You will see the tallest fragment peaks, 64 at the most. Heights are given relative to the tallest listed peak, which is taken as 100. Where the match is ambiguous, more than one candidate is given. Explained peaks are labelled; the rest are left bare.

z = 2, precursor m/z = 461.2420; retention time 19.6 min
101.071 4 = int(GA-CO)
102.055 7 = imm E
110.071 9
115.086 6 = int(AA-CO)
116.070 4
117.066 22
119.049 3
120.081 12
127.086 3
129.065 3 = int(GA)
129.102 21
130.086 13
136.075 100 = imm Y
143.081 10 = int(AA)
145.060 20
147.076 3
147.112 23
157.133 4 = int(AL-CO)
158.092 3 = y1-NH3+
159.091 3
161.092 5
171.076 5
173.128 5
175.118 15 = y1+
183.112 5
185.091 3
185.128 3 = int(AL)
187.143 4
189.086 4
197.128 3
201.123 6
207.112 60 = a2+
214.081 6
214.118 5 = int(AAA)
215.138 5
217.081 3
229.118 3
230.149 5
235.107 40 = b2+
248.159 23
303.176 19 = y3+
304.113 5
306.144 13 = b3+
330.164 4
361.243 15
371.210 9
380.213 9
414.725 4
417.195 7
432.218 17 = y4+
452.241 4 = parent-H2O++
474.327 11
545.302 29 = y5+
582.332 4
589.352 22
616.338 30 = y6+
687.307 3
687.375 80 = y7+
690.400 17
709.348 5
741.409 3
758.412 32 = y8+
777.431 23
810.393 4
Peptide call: YAAALEGAR (0.99)
Chemical formula: C40H64N12O13
Calculated monoisotopic mass: 920.4716 Da
Measured neutral mass: 920.469 Da
Residues the ladder does not order: G7-A8

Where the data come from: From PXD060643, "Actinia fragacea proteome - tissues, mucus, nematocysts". Species of origin: Actinia fragacea. Sample details: extract: SDT buffer protein extract, trypsin digest. The proteins underwent trypsin digestion. Instrument and fragmentation method: Q Exactive HF, HCD.